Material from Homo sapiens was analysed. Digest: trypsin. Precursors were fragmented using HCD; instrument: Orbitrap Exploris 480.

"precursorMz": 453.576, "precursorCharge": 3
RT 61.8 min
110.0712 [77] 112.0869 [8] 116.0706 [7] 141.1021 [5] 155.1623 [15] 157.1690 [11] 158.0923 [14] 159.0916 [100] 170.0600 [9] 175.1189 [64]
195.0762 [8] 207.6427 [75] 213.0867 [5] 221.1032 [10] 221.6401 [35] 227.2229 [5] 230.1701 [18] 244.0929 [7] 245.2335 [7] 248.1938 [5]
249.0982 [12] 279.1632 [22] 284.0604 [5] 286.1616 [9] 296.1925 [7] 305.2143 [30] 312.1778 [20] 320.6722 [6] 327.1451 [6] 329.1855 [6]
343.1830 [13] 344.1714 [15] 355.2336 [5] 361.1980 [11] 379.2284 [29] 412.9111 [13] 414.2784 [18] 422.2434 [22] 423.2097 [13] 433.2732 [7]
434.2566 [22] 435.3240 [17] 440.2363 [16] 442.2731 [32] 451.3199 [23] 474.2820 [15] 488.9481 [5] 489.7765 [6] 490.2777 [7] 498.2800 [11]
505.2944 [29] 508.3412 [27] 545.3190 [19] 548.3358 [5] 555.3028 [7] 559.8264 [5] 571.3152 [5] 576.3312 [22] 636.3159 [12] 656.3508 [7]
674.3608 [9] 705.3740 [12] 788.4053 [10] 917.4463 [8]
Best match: [TMTpro]-HENEALWR
Assignment confidence: almost certain
Next best: none close
Mods: a TMTpro tag on the N-terminus
Formula: C54[13C]7H92N16[15N]2O17
Theoretical neutral mass: 1357.7063 Da
Cleavages seen: 7 of 7
Source protein: Heat shock factor protein 1 (HSF1, Q00613)
Residues: 163-170
Taxon: Homo sapiens
Measured neutral mass: 1357.706 Da
Residues the ladder does not order: none
Fragment matches:
110.0712 → imm. H
112.0869 → imm. R-NH3
158.0923 → y1-NH3
159.0916 → imm. W
175.1189 → y1
221.6401 → b1(2+)
244.0929 → internal-EN
286.1616 → b2(2+)
305.2143 → intact tag
343.1830 → b3(2+)
344.1714 → y2-NH3
361.1980 → y2
414.2784 → a1
442.2731 → b1
474.2820 → y3
545.3190 → y4
571.3152 → b2
656.3508 → y5-H2O
674.3608 → y5
788.4053 → y6
917.4463 → y7